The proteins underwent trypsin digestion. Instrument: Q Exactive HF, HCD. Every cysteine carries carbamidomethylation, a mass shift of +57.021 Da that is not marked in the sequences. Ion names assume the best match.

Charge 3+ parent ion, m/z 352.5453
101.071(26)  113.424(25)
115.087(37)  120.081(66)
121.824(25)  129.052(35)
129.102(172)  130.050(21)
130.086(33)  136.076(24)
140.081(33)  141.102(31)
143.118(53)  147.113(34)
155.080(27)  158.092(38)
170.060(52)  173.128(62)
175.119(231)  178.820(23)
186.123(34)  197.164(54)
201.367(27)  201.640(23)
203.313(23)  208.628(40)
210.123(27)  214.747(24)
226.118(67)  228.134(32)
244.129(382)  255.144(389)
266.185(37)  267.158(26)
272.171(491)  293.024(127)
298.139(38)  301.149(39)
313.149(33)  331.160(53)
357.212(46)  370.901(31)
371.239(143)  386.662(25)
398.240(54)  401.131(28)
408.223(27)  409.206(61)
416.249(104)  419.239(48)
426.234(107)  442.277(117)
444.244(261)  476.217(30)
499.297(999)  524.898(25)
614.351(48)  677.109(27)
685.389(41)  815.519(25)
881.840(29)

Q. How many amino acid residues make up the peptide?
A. It has 10 residues.

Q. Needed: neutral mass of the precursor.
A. 1054.614 Da, i.e. (m/z − 1.00728) × 3.

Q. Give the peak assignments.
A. {"175.119": "y1 +R", "272.171": "y2 +P", "371.239": "y3 +V", "186.123": "y3++", "442.277": "y4 +A", "499.297": "y5 +G", "244.129": "b2 +KD", "331.160": "b3 +S", "444.244": "b4 +I", "614.351": "b6 +IG", "685.389": "b7 +A", "158.092": "y1-NH3", "255.144": "y2-NH3", "398.240": "y8-NH3++", "226.118": "b2-H2O", "313.149": "b3-H2O", "426.234": "b4-H2O", "416.249": "a4", "228.134": "int(GAV)"}

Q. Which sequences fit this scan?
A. KDSIIGAVPR 99%

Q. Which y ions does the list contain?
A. y1, y2, y3, y4 and y5.

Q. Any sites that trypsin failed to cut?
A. Missed cleavages: 1; C-terminal to K1.